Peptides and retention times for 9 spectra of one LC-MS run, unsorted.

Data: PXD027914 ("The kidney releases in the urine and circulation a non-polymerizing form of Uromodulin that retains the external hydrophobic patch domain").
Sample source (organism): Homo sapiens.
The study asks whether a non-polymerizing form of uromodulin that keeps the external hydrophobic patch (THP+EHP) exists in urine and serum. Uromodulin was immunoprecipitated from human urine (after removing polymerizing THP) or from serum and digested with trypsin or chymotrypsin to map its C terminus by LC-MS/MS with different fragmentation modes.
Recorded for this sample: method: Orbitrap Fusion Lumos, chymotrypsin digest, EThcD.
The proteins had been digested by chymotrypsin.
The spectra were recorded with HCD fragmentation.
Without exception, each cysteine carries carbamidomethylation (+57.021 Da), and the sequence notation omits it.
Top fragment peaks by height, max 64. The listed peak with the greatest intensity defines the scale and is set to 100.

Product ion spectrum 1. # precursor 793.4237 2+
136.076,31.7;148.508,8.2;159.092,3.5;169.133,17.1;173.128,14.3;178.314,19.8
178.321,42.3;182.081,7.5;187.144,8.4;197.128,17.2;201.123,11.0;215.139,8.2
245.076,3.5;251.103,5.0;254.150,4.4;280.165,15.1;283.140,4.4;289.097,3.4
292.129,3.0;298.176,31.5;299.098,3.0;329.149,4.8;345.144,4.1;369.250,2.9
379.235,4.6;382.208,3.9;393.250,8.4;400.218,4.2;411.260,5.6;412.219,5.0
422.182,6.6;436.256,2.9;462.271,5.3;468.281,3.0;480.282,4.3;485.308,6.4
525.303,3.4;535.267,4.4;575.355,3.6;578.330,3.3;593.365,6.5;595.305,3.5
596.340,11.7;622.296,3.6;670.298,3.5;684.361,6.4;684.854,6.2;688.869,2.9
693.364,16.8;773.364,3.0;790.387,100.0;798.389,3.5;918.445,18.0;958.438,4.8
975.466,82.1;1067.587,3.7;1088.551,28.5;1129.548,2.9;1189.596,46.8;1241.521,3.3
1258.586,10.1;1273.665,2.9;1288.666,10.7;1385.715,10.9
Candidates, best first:
1. SLPVTLGQPASISCR (confidence 0.99)
Fragment assignments: internal PV-CO 169.133, a2 173.128, internal TL-CO 187.144, internal PV 197.128, b2 201.123, internal TL 215.139, b3-H2O 280.165, internal GQP 283.140, b3 298.176, b4-H2O 379.235, internal TLGQ 400.218, internal LPVT 411.260, y3 422.182, internal PVTLG 468.281, b5-H2O 480.282, y4 535.267, b6-H2O 593.365, y11²⁺ 595.305, internal PVTLGQ 596.340, y5 622.296, y13-H2O²⁺ 684.361, y13-NH3²⁺ 684.854, y13²⁺ 693.364, y7-NH3 773.364, y7 790.387, y8 918.445, y9-NH3 958.438, y9 975.466, y10 1088.551, y11 1189.596, y12 1288.666, y13 1385.715
Elution time: 66.1 minutes

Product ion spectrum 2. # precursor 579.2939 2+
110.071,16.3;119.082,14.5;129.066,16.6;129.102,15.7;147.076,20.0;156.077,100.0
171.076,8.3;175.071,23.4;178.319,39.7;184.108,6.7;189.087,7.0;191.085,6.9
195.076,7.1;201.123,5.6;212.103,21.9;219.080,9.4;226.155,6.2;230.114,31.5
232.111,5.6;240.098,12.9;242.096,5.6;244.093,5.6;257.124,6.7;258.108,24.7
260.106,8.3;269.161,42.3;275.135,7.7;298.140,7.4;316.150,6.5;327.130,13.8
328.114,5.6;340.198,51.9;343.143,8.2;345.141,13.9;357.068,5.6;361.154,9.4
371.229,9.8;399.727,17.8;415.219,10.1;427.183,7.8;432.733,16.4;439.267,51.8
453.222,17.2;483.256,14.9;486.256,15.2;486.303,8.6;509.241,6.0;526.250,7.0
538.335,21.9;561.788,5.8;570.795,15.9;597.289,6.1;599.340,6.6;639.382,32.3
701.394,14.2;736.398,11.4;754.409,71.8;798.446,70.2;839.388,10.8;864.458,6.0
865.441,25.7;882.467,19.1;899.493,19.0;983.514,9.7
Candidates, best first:
1. SSTQDTVVALH (confidence 0.99)
Fragment assignments: immonium H 110.071, a2 147.076, y1 156.077, internal ST-H2O 171.076, b2 175.071, internal ST 189.087, internal TV 201.123, internal TQ-H2O 212.103, internal TQ 230.114, internal QD 244.093, b3-H2O 258.108, y2 269.161, internal DTV-H2O 298.140, internal DTV 316.150, internal TQD-H2O 327.130, y3 340.198, internal TQD 345.141, internal TVVA 371.229, internal DTVV 415.219, y8-H2O²⁺ 432.733, y4 439.267, y9-H2O²⁺ 483.256, y5 538.335, y6 639.382, y7-H2O 736.398, y7 754.409, y8-H2O 864.458, y8-NH3 865.441, y8 882.467, y9 983.514
Elution time: 27.0 minutes

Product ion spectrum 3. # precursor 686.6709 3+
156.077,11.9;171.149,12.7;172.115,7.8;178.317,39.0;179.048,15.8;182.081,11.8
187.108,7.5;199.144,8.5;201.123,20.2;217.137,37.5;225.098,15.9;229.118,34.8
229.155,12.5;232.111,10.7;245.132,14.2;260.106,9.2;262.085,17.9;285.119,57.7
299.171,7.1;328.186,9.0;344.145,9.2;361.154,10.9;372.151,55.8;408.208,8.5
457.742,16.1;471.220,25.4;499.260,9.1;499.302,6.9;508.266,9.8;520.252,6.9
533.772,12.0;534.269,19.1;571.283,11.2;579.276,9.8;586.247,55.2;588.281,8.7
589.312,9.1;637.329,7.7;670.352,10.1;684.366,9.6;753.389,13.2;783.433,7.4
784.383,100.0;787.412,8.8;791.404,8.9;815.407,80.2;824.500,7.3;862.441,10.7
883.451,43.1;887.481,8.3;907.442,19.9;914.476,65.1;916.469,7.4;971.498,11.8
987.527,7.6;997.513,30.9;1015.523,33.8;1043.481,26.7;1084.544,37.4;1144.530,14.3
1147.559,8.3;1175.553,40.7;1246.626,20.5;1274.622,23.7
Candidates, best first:
1. MISRTPEVTCVVVDVSHE (confidence 0.99)
Fragment assignments: internal VV-CO 171.149, internal VS 187.108, internal VV 199.144, internal IS 201.123, a2 217.137, internal SH 225.098, internal EV 229.118, internal CV-CO 232.111, b2 245.132, internal CV 260.106, internal TC 262.085, y2 285.119, internal VTC 361.154, y3 372.151, b7²⁺ 408.208, b8²⁺ 457.742, y4 471.220, b9-H2O²⁺ 499.260, b9²⁺ 508.266, b10-H2O²⁺ 579.276, y5 586.247, b10²⁺ 588.281, b5 589.312, y7 784.383, a7 787.412, b7 815.407, y8 883.451, y16²⁺ 907.442, b8 914.476, a9 987.527, b9-H2O 997.513, b9 1015.523, y9 1043.481, y10 1144.530, a10 1147.559, b10 1175.553, a11 1246.626, b11 1274.622
Elution time: 66.5 minutes

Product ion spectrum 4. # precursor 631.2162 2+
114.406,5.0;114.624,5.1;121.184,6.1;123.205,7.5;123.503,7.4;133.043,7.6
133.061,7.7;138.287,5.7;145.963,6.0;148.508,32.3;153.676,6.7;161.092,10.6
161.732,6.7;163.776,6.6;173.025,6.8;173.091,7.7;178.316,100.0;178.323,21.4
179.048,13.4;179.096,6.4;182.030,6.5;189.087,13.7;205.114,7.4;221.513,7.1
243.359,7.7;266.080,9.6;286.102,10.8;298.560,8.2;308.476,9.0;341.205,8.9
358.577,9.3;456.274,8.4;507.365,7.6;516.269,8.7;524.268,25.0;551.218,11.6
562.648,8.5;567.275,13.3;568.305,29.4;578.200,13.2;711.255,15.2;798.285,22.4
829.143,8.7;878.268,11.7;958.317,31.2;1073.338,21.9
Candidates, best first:
1. TSDCSERCSC (confidence 0.99)
Fragment assignments: immonium C(cam) 133.043, a2 161.092, y1 179.048, b2 189.087, y2 266.080, b3-H2O 286.102, y5 711.255, y6 798.285, y7 958.317, y8 1073.338
Elution time: 1.0 minutes

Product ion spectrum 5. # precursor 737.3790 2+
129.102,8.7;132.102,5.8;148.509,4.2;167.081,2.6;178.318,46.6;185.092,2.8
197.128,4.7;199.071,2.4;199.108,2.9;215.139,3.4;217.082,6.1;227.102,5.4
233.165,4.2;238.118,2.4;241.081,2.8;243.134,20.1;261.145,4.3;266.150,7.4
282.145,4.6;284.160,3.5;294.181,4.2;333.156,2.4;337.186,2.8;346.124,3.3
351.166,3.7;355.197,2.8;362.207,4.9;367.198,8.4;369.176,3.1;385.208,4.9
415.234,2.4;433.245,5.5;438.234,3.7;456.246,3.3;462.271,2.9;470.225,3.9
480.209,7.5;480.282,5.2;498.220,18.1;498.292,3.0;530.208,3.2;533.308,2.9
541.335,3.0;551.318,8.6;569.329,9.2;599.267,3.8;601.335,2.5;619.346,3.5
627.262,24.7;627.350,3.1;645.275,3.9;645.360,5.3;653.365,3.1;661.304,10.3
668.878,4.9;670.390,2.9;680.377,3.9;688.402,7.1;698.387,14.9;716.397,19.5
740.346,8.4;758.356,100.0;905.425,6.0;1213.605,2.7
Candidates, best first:
1. APSVTLFPPSSEEL (confidence 0.99)
Fragment assignments: y1 132.102, internal PS-H2O 167.081, internal PS 185.092, internal TL-H2O 197.128, internal SE-H2O 199.071, internal TL 215.139, internal SE 217.082, b3-H2O 238.118, y2-H2O 243.134, y2 261.145, internal PSV-H2O 266.150, internal PPS 282.145, internal PSV 284.160, b4-H2O 337.186, internal SEE 346.124, b4 355.197, internal TLF 362.207, internal PPSS 369.176, internal PSVT 385.208, b5-H2O 438.234, b5 456.246, internal PPSSE 498.220, internal PSVTL 498.292, internal PSSEE 530.208, a6 541.335, b6-H2O 551.318, b6 569.329, internal PPSSEE 627.262, internal PSVTLF 645.360, y6 661.304, a7 688.402, b7-H2O 698.387, b7 716.397, y7-H2O 740.346, y7 758.356, y8 905.425, b12 1213.605
Elution time: 119.0 minutes

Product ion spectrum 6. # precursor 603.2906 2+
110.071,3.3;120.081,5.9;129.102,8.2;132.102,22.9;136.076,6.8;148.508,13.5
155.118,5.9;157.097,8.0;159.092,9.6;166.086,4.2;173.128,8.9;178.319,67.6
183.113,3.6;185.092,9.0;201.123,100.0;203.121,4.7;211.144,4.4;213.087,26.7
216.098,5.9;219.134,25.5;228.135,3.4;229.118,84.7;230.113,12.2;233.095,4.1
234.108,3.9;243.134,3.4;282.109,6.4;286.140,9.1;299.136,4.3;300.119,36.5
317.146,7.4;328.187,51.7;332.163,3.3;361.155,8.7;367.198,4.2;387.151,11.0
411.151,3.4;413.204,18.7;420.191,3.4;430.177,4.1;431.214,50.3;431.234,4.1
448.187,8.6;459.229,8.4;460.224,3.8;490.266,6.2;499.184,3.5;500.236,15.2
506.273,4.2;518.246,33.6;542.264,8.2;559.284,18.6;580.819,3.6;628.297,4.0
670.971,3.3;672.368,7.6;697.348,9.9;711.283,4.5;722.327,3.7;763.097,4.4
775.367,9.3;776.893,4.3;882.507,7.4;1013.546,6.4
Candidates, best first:
1. DIVMTQSPDSL (confidence 0.99)
Fragment assignments: y1 132.102, internal SP-CO 157.097, internal SP 185.092, a2 201.123, internal PD 213.087, internal QS 216.098, y2 219.134, b2 229.118, internal TQ 230.113, internal MT 233.095, internal SPD-H2O 282.109, internal TQS-H2O 299.136, internal SPD 300.119, internal TQS 317.146, b3 328.187, internal VMT 332.163, internal MTQ 361.155, internal SPDS 387.151, y4-H2O 413.204, y4 431.214, a4 431.234, internal MTQS 448.187, b4 459.229, internal VMTQ 460.224, y5-H2O 500.236, y5 518.246, b5-H2O 542.264, y6-H2O 628.297, b7 775.367
Elution time: 84.8 minutes

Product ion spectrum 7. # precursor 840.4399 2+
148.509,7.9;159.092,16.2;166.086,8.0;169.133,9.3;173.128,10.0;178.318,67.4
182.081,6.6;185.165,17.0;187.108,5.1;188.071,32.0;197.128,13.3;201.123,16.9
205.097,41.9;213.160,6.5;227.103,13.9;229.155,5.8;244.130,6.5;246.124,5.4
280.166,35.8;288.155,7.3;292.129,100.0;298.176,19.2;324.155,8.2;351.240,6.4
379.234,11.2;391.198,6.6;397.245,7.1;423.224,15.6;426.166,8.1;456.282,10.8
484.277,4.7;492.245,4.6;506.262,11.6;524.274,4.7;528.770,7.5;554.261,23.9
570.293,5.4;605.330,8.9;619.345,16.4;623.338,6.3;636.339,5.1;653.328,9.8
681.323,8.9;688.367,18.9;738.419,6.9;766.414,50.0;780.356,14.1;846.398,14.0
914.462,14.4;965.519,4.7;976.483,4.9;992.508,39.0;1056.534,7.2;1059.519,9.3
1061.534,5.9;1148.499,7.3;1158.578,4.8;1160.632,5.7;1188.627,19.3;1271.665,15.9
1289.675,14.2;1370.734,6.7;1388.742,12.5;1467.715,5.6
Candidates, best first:
1. LVKDYFPEPVTVSW (confidence 0.99)
Fragment assignments: immonium W 159.092, internal PV-CO 169.133, internal VT-CO 173.128, a2 185.165, internal VS 187.108, internal PV 197.128, internal VT 201.123, y1 205.097, b2 213.160, internal PE 227.103, internal KD 244.130, internal PVT-H2O 280.166, internal TVS 288.155, y2 292.129, internal PVT 298.176, internal PEP 324.155, y3 391.198, internal PVTV 397.245, internal PEPV 423.224, internal DYF 426.166, b4 456.282, internal PVTVS 484.277, y4 492.245, internal VKDY 506.262, internal PEPVT 524.274, internal KDYF 554.261, b5 619.345, internal PEPVTV 623.338, b11-H2O²⁺ 636.339, y6 688.367, a6 738.419, b6 766.414, y8 914.462, b8 992.508, y9 1061.534, a10 1160.632, b10 1188.627, b11-H2O 1271.665, b11 1289.675, b12-H2O 1370.734, b12 1388.742, y12 1467.715
Elution time: 116.1 minutes

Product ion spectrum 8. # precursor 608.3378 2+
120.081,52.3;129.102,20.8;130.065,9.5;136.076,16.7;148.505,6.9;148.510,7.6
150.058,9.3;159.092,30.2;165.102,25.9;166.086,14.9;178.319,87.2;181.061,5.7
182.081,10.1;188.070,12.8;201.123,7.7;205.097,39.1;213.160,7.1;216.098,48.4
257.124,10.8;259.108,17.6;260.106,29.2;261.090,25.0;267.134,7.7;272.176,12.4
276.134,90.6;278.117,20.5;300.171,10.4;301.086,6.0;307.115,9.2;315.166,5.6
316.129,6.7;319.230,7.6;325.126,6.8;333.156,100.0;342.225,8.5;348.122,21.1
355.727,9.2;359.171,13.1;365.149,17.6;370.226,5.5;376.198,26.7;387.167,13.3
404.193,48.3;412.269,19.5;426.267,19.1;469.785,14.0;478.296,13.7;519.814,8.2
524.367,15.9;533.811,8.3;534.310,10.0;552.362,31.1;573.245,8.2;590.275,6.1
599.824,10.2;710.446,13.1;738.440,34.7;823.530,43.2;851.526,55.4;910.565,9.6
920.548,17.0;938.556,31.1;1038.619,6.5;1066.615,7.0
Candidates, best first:
1. GRKPIWLSQM (confidence 0.99)
Fragment assignments: y1 150.058, immonium W 159.092, y2-H2O 260.106, y2-NH3 261.090, y2 278.117, b3 342.225, y3-NH3 348.122, y3 365.149, b7²⁺ 426.267, b8²⁺ 469.785, a5 524.367, b9²⁺ 533.811, b9²⁺ isotope 534.310, b5 552.362, precursor-NH3²⁺ 599.824, a6 710.446, b6 738.440, a7 823.530, b7 851.526, a8 910.565, b8-H2O 920.548, b8 938.556, a9 1038.619, b9 1066.615
Elution time: 42.1 minutes

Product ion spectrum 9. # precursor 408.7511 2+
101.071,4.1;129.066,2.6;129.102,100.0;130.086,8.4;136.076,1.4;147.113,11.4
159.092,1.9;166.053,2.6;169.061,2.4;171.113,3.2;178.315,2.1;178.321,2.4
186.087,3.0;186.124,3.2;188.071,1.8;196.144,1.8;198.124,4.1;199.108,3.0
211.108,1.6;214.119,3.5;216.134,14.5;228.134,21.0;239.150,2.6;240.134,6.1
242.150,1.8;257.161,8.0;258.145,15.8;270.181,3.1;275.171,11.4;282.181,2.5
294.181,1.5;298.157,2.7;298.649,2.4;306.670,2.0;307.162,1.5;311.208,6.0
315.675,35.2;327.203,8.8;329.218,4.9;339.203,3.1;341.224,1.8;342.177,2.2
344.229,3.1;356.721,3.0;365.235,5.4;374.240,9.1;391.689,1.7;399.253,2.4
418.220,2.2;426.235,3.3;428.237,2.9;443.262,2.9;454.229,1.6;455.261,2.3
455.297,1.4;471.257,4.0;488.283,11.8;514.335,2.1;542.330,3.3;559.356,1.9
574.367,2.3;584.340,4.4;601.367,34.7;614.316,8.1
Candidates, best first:
1. SKLNVQK (confidence 0.99)
Fragment assignments: immonium Q 101.071, y1-H2O 129.102, y1-NH3 130.086, y1 147.113, b2-H2O 198.124, b2-NH3 199.108, b2 216.134, y2-H2O 257.161, y2-NH3 258.145, y2 275.171, b3-H2O 311.208, internal LNV 327.203, b3 329.218, internal NVQ 342.177, y6-NH3²⁺ 356.721, y6²⁺ 365.235, y3 374.240, b4-NH3 426.235, b4 443.262, internal LNVQ 455.261, internal KLNV 455.297, y4-NH3 471.257, y4 488.283, a5 514.335, b5 542.330, y5-NH3 584.340, y5 601.367
Elution time: 0.6 minutes